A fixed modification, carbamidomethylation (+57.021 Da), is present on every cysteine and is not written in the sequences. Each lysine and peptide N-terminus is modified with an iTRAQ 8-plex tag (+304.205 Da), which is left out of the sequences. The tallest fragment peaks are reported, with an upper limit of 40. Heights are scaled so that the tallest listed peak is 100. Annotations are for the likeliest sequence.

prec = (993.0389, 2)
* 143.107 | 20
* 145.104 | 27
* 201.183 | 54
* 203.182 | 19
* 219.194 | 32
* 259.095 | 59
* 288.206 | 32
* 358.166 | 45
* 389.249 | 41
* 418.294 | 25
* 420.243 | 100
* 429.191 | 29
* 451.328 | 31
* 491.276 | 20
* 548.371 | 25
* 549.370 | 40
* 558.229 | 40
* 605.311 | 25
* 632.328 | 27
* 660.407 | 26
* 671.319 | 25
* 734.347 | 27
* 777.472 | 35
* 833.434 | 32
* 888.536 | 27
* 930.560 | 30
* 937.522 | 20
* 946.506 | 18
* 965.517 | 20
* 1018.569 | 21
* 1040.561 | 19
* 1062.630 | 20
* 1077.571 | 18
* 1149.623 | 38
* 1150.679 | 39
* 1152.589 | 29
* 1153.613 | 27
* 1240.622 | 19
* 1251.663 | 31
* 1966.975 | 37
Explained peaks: 288.21 [y2]; 389.25 [y3]; 632.33 [y6]; 1152.59 [y10]; 1251.66 [y11]; 420.24 [b1]; 491.28 [b2]; 605.31 [b3]; 833.43 [b5]; 946.51 [b6]; 1077.57 [b7]; 1240.62 [b8]
Call: DANEVLMYLGADTLR
Confidence: high, 99%
Lower-ranked matches: nothing close
Modifications: only the fixed ones
Formula: C79[13C]7H141N22[15N]O28S
Error: +19.6 ppm
Bond coverage: 11 of 14
Measured neutral mass: 1984.063 Da
Residues whose order the peaks leave open: G10-D12, L14-R15

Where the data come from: Sample origin: Arachis hypogaea. Recorded for this sample: run type: fraction series; material: shell; extract: high-pH reversed-phase peptide fraction; itraq channels: mixed treatment conditions. The protein sample was treated with trypsin for digestion. Which instrument? TripleTOF 5600.